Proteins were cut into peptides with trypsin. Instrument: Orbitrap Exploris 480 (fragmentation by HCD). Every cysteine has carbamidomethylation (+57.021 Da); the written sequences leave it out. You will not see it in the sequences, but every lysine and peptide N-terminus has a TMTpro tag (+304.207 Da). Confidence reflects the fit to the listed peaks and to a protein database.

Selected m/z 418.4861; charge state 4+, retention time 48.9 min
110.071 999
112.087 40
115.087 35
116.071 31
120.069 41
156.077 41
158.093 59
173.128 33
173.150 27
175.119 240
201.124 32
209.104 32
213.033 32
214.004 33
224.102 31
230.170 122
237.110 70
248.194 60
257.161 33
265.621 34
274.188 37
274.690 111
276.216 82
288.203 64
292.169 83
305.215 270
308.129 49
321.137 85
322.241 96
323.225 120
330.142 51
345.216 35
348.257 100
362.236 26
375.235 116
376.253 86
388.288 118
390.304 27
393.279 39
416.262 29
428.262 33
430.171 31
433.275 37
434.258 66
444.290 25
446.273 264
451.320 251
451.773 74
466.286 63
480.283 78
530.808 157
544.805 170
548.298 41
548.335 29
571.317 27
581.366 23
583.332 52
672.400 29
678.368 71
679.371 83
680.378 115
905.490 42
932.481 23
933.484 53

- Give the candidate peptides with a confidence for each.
  RVEVNGEHATVR
Reliability: 0.99

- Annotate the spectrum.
  imm(H) at 110.071; intact tag at 305.215; y4 at 446.273; y1 at 175.119; b7 2+ at 544.805; y3 at 375.235; y5 2+ at 292.169; b6 2+ at 480.283; b5 2+ at 451.773; y1-NH3 at 158.093; y5 at 583.332; imm(R-NH3) at 112.087; y2 at 274.188; b3 2+ at 345.216; y2-NH3 at 257.161; internal TV-CO at 173.128; y4-H2O at 428.262; internal TV at 201.124; internal HA at 209.104; b3-NH3 at 672.400